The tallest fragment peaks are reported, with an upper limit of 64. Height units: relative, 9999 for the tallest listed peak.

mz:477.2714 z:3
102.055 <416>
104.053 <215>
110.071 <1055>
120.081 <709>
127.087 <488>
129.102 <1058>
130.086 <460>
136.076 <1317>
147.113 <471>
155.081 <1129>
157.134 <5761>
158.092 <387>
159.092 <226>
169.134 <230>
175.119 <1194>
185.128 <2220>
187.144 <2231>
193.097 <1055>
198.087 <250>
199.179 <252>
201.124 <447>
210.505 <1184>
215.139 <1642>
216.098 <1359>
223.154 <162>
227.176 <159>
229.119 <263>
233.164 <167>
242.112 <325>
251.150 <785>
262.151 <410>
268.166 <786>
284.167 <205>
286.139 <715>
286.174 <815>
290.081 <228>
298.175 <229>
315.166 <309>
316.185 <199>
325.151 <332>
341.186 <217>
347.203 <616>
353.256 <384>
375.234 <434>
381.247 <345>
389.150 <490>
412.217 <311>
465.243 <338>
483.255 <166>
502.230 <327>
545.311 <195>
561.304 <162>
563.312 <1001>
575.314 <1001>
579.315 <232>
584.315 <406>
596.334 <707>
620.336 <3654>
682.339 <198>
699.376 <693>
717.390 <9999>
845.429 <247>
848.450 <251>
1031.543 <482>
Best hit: ALTITNVPGSTLSR (firm)
Modifications: none
Elemental formula: C61H108N18O21
Monoisotopic mass: 1428.7936 Da
Bonds covered: 9 of 13
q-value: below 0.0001
Species: Bacillus subtilis
Peak identities: 127.087: int(PG-CO) | 155.081: int(PG) | 157.134: a2 | 158.092: y1-NH3 | 175.119: y1 | 185.128: b2 | 187.144: int(LT-CO) | 198.087: int(TN-H2O) | 201.124: int(LS) | 215.139: int(LT) | 216.098: int(TN) | 242.112: int(PGS) | 262.151: y2 | 268.166: b3-H2O | 286.174: b3 | 298.175: int(TIT-H2O) | 315.166: int(TNV) | 316.185: int(TIT) | 375.234: y3 | 381.247: b4-H2O | 412.217: int(TNVP) | 563.312: y5 | 596.334: b6-H2O | 620.336: y6 | 699.376: y7-H2O | 717.390: y7 | 1031.543: y10

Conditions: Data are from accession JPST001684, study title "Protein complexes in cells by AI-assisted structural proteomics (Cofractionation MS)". Species: Bacillus subtilis subsp. subtilis str. 168. The sample: strain: 168. Digestion protease: trypsin. Note that the instrument was Q Exactive.